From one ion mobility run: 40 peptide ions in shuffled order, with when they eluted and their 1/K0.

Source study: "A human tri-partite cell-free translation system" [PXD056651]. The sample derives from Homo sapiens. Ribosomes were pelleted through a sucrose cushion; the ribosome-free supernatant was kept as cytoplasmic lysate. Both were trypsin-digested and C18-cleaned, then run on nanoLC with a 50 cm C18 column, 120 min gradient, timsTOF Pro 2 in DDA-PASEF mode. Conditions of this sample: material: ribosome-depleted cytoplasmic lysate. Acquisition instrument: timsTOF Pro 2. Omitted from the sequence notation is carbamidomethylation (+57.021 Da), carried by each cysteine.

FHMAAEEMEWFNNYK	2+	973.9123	79.0	1.126
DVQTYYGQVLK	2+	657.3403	61.8	0.965
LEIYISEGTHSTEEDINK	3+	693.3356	56.9	0.869
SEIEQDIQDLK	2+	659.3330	57.4	0.914
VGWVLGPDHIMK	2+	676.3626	70.1	1.006
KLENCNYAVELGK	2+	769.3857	40.3	1.029
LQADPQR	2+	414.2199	11.9	0.747
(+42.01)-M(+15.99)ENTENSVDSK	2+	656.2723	16.6	0.961
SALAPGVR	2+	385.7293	24.8	0.715
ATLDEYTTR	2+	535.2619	30.5	0.847
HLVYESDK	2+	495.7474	14.4	0.830
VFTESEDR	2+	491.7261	17.4	0.809
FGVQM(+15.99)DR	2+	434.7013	20.6	0.764
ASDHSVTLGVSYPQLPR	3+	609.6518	67.3	0.857
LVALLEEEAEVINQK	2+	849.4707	89.5	1.101
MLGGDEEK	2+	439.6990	14.7	0.816
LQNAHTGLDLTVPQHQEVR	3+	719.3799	46.8	0.966
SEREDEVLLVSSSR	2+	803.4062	44.2	1.035
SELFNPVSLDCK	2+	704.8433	43.8	0.979
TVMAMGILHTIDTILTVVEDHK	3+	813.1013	105.6	1.042
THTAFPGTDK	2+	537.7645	17.1	0.839
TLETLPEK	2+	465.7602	32.8	0.788
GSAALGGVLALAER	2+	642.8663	82.4	1.016
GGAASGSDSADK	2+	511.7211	2.3	0.795
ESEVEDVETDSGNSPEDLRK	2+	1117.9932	38.3	1.216
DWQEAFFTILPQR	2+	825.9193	104.7	1.129
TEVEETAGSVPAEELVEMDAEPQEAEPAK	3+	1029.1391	80.9	1.106
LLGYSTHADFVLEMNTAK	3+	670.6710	78.4	0.950
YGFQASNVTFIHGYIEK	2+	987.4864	75.3	1.189
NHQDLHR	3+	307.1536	3.8	0.645
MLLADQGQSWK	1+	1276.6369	56.4	1.544
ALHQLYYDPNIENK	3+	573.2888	50.4	0.819
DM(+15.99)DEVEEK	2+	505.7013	10.8	0.818
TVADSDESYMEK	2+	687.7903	27.6	0.937
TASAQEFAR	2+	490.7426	19.9	0.803
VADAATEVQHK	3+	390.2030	12.3	0.713
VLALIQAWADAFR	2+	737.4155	105.2	1.060
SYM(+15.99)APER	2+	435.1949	13.0	0.761
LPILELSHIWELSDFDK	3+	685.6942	104.5	0.855
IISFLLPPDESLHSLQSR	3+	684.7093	92.9	0.886